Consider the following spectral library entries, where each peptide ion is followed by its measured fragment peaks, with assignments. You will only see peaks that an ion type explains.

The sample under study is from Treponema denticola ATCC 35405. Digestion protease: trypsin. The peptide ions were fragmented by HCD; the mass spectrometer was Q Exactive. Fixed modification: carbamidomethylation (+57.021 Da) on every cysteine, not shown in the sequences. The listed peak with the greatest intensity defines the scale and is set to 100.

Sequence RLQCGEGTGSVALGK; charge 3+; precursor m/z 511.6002
m/z 129.1024 intensité 70 (y1-H2O)
m/z 130.0864 intensité 29 (y1-NH3)
m/z 131.0815 intensité 15 (int. GT-CO)
m/z 133.0432 intensité 22 (imm C(cam))
m/z 141.0661 intensité 11 (int. GT-H2O)
m/z 147.1129 intensité 37 (y1)
m/z 159.0771 intensité 18 (int. GT)
m/z 186.1237 intensité 21 (y2-H2O)
m/z 187.0717 intensité 19 (int. GE)
m/z 187.1080 intensité 14 (y2-NH3)
m/z 204.1344 intensité 100 (y2)
m/z 226.1186 intensité 11 (int. GSV-H2O)
m/z 242.1983 intensité 8 (a2)
m/z 244.1292 intensité 9 (int. GSV)
m/z 258.1442 intensité 9 (int. SVA)
m/z 270.1926 intensité 30 (b2)
m/z 315.1677 intensité 28 (int. GSVA)
m/z 317.2183 intensité 36 (y3)
m/z 370.2558 intensité 15 (a3)
m/z 388.2559 intensité 42 (y4)
m/z 398.2513 intensité 61 (b3)
m/z 487.3240 intensité 13 (y5)
m/z 530.2883 intensité 17 (a4)
m/z 558.2822 intensité 23 (b4)
m/z 574.3582 intensité 12 (y6)
m/z 587.3094 intensité 20 (a5)
m/z 615.3038 intensité 50 (b5)
m/z 631.3787 intensité 35 (y7)
m/z 716.3517 intensité 29 (a6)
m/z 744.3467 intensité 27 (b6)
m/z 773.3742 intensité 9 (a7)
m/z 789.4475 intensité 11 (y9)
m/z 801.3680 intensité 21 (b7)
m/z 1028.4550 intensité 10 (b10-H2O)
Est. probability: 0.99

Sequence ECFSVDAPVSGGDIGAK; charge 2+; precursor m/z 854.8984
m/z 120.0811 intensité 86 (imm F)
m/z 129.0660 intensité 47 (int. GA)
m/z 129.1025 intensité 21 (y1-H2O)
m/z 130.0866 intensité 8 (y1-NH3)
m/z 133.0432 intensité 7 (imm C(cam))
m/z 147.1130 intensité 15 (y1)
m/z 159.1132 intensité 6 (int. SV-CO)
m/z 169.0974 intensité 9 (int. AP)
m/z 169.1338 intensité 13 (int. PV-CO)
m/z 187.1079 intensité 7 (int. SV)
m/z 197.1287 intensité 10 (int. PV)
m/z 207.1132 intensité 13 (int. FS-CO)
m/z 217.0976 intensité 15 (int. FS-H2O)
m/z 218.1498 intensité 7 (y2)
m/z 235.1080 intensité 17 (int. FS)
m/z 262.0860 intensité 12 (a2)
m/z 272.0702 intensité 85 (b2-H2O)
m/z 275.1718 intensité 33 (y3)
m/z 280.1111 intensité 11 (int. CF-CO)
m/z 284.1244 intensité 8 (int. DAP)
m/z 284.1605 intensité 10 (int. PVS)
m/z 290.0808 intensité 64 (b2)
m/z 302.1350 intensité 10 (int. SVD)
m/z 308.1064 intensité 8 (int. CF)
m/z 317.1095 intensité 15 (int. SGGD)
m/z 377.1278 intensité 16 (int. CFS-H2O)
m/z 383.1941 intensité 6 (int. VDAP)
m/z 388.2560 intensité 53 (y4)
m/z 395.1377 intensité 8 (int. CFS)
m/z 419.1382 intensité 20 (b3-H2O)
m/z 437.1504 intensité 9 (b3)
m/z 449.2062 intensité 8 (int. FSVD)
m/z 503.2836 intensité 10 (y5)
m/z 506.1710 intensité 26 (b4-H2O)
m/z 513.2313 intensité 42 (int. PVSGGD)
m/z 560.3024 intensité 12 (y6)
m/z 617.3264 intensité 26 (y7)
m/z 704.3585 intensité 57 (y8)
m/z 803.4274 intensité 10 (y9)
m/z 900.4791 intensité 100 (y10)
m/z 971.5165 intensité 39 (y11)
m/z 1086.5444 intensité 39 (y12)
m/z 1185.6134 intensité 11 (y13)
m/z 1272.6473 intensité 12 (y14)
Est. probability: 0.99

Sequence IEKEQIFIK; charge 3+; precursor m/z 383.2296
m/z 120.0810 intensité 100 (imm F)
m/z 129.1023 intensité 98 (y1-H2O)
m/z 130.0864 intensité 40 (y1-NH3)
m/z 147.1129 intensité 53 (y1)
m/z 215.1389 intensité 7 (a2)
m/z 242.1862 intensité 4 (y2-H2O)
m/z 260.1969 intensité 24 (y2)
m/z 353.1830 intensité 7 (int. EQI-H2O)
m/z 371.1909 intensité 5 (int. EQI)
m/z 407.2655 intensité 11 (y3)
m/z 777.4536 intensité 5 (y6)
Est. probability: 0.98

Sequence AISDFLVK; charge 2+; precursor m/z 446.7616
m/z 120.0811 intensité 79 (imm F)
m/z 129.1025 intensité 39 (y1-H2O)
m/z 130.0864 intensité 12 (y1-NH3)
m/z 147.1130 intensité 27 (y1)
m/z 157.1340 intensité 100 (a2)
m/z 173.1282 intensité 1 (int. IS-CO)
m/z 175.0711 intensité 1 (int. SD-CO)
m/z 183.1136 intensité 2 (int. IS-H2O)
m/z 185.1285 intensité 12 (b2)
m/z 185.1651 intensité 2 (int. LV-CO)
m/z 201.1235 intensité 14 (int. IS)
m/z 203.0654 intensité 7 (int. SD)
m/z 213.1596 intensité 2 (int. LV)
m/z 228.1702 intensité 1 (y2-H2O)
m/z 233.1651 intensité 9 (int. FL-CO)
m/z 235.1081 intensité 2 (int. DF-CO)
m/z 246.1814 intensité 20 (y2)
m/z 261.1602 intensité 10 (int. FL)
m/z 263.1041 intensité 6 (int. DF)
m/z 298.1415 intensité 2 (int. ISD-H2O)
m/z 316.1523 intensité 1 (int. ISD)
m/z 332.1253 intensité 2 (int. SDF-H2O)
m/z 350.1351 intensité 71 (int. SDF)
m/z 359.2650 intensité 7 (y3)
m/z 376.1871 intensité 5 (int. DFL)
m/z 463.2198 intensité 22 (int. ISDF)
m/z 506.3344 intensité 9 (y4)
m/z 708.3911 intensité 16 (y6)
Est. probability: 0.95

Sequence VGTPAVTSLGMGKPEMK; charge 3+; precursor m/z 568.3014
m/z 129.1024 intensité 75 (a2)
m/z 130.0865 intensité 18 (y1-NH3)
m/z 141.1025 intensité 44 (int. PA-CO)
m/z 143.1181 intensité 15 (int. AV-CO)
m/z 147.1130 intensité 25 (y1)
m/z 157.0975 intensité 39 (b2)
m/z 159.0766 intensité 15 (int. GT)
m/z 169.0975 intensité 88 (int. PA)
m/z 171.1131 intensité 15 (int. AV)
m/z 173.1289 intensité 12 (int. VT-CO)
m/z 181.0973 intensité 11 (int. TP-H2O)
m/z 183.1132 intensité 6 (int. VT-H2O)
m/z 186.1239 intensité 39 (int. GK)
m/z 189.0871 intensité 7 (int. TS)
m/z 199.1079 intensité 12 (int. TP)
m/z 201.1238 intensité 10 (int. VT)
m/z 227.1029 intensité 36 (int. PE)
m/z 252.1346 intensité 24 (int. TPA-H2O)
m/z 258.1452 intensité 21 (b3)
m/z 260.1431 intensité 7 (y2-H2O)
m/z 268.1658 intensité 27 (int. PAV)
m/z 270.1451 intensité 19 (int. TPA)
m/z 278.1535 intensité 48 (y2)
m/z 317.1655 intensité 6 (int. MGK)
m/z 358.1432 intensité 16 (int. PEM)
m/z 359.1936 intensité 5 (int. AVTS)
m/z 369.2142 intensité 11 (int. TPAV)
m/z 374.1858 intensité 6 (int. GMGK)
m/z 389.1840 intensité 8 (y3-H2O)
m/z 408.2242 intensité 10 (b5-H2O)
m/z 412.2181 intensité 5 (int. GKPE)
m/z 439.2170 intensité 8 (y8 2+)
m/z 456.2447 intensité 6 (int. PAVTS)
m/z 486.2379 intensité 9 (y4-H2O)
m/z 495.7611 intensité 6 (y9 2+)
m/z 504.2493 intensité 100 (y4)
m/z 539.2766 intensité 7 (y10 2+)
m/z 589.8016 intensité 6 (y11 2+)
m/z 632.3442 intensité 8 (y5)
m/z 689.3655 intensité 31 (y6)
m/z 820.4051 intensité 13 (y7)
m/z 877.4277 intensité 46 (y8)
m/z 990.5118 intensité 13 (y9)
m/z 1077.5422 intensité 14 (y10)
m/z 1178.5951 intensité 17 (y11)
Est. probability: 0.99

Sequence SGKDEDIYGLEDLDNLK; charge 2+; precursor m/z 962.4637
m/z 129.1024 intensité 100 (y1-H2O)
m/z 130.0865 intensité 12 (y1-NH3)
m/z 136.0758 intensité 14 (imm Y)
m/z 147.1131 intensité 22 (y1)
m/z 171.1132 intensité 5 (int. GL)
m/z 186.1238 intensité 18 (int. GK)
m/z 200.1395 intensité 6 (int. NL-CO)
m/z 201.1237 intensité 8 (int. DI-CO)
m/z 228.1344 intensité 5 (int. NL)
m/z 229.1185 intensité 7 (int. DI)
m/z 230.0775 intensité 9 (int. DN)
m/z 244.1291 intensité 6 (int. KD)
m/z 245.0771 intensité 10 (int. DE)
m/z 260.1971 intensité 15 (y2)
m/z 273.1574 intensité 10 (b3)
m/z 334.1760 intensité 5 (int. IYG)
m/z 343.1619 intensité 10 (int. LDN)
m/z 357.2142 intensité 10 (y3-NH3)
m/z 360.1042 intensité 15 (int. DED)
m/z 370.1719 intensité 13 (b4-H2O)
m/z 374.2403 intensité 25 (y3)
m/z 388.1832 intensité 35 (b4)
m/z 415.1828 intensité 6 (int. GLED)
m/z 447.2617 intensité 6 (int. IYGL)
m/z 458.1890 intensité 13 (int. DLDN)
m/z 472.2458 intensité 6 (y4-NH3)
m/z 473.1866 intensité 7 (int. DEDI)
m/z 488.1996 intensité 5 (int. KDED)
m/z 489.2699 intensité 17 (y4)
m/z 499.2142 intensité 6 (b5-H2O)
m/z 517.2261 intensité 19 (b5)
m/z 602.3529 intensité 19 (y5)
m/z 614.2427 intensité 11 (b6-H2O)
m/z 632.2527 intensité 24 (b6)
m/z 727.3270 intensité 5 (b7-H2O)
m/z 745.3377 intensité 12 (b7)
m/z 846.4210 intensité 10 (y7)
m/z 908.4014 intensité 6 (b8)
m/z 959.5096 intensité 6 (y8)
m/z 1016.5269 intensité 28 (y9)
m/z 1179.5916 intensité 27 (y10)
m/z 1292.6707 intensité 8 (y11)
m/z 1407.6919 intensité 6 (y12)
m/z 1651.7834 intensité 5 (y14)
Est. probability: 0.99